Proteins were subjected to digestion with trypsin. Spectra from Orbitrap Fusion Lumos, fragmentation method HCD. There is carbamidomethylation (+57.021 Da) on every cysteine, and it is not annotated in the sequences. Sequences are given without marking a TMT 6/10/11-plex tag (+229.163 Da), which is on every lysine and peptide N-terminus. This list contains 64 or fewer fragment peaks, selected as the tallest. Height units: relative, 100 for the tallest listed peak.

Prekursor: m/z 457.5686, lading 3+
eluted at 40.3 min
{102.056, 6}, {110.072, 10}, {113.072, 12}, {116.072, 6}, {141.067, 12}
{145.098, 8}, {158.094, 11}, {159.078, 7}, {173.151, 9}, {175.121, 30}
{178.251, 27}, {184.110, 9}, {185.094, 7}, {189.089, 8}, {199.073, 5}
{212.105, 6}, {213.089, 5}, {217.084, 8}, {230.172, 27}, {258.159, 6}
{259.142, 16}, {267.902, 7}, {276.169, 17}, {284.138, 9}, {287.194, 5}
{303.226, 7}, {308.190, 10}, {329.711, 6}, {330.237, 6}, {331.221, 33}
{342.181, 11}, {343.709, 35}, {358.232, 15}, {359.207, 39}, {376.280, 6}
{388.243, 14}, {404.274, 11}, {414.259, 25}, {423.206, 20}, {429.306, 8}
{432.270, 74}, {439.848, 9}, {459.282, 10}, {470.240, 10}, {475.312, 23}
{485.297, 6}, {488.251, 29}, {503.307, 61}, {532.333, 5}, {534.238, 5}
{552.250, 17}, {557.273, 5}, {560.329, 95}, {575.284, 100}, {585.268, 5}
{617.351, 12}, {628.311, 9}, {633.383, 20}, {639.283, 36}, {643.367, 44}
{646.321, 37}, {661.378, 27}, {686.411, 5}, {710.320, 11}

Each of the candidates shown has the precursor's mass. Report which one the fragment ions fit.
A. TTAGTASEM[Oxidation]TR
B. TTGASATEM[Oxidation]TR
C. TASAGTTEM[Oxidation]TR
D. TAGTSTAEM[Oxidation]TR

Final answer: A, TTAGTASEM[Oxidation]TR. The matched b and y ions number 12 for A, 8 for B, 8 for C and 8 for D.

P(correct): 0.99
Annotation: 102.06 E immonium, 141.07 int(GT-H2O), 158.09 y_1-NH3+, 159.08 int(GT), 175.12 y_1+, 189.09 int(SE-CO), 199.07 int(SE-H2O), 212.11 y_3++, 217.08 int(SE), 230.17 whole tag, 258.16 y_2-H2O+, 259.14 y_2-NH3+, 276.17 y_2+, 303.23 a_1+, 331.22 b_1+, 359.21 y_3-CH4SO+, 404.27 a_2+, 414.26 b_2-H2O+, 423.21 y_3+, 432.27 b_2+, 475.31 a_3+, 485.30 b_3-H2O+, 488.25 y_4-CH4SO+, 503.31 b_3+, 532.33 a_4+, 534.24 y_4-H2O+, 552.25 y_4+, 560.33 b_4+, 575.28 y_5-CH4SO+, 633.38 a_5+, 639.28 y_5+, 643.37 b_5-H2O+, 646.32 y_6-CH4SO+, 661.38 b_5+, 710.32 y_6+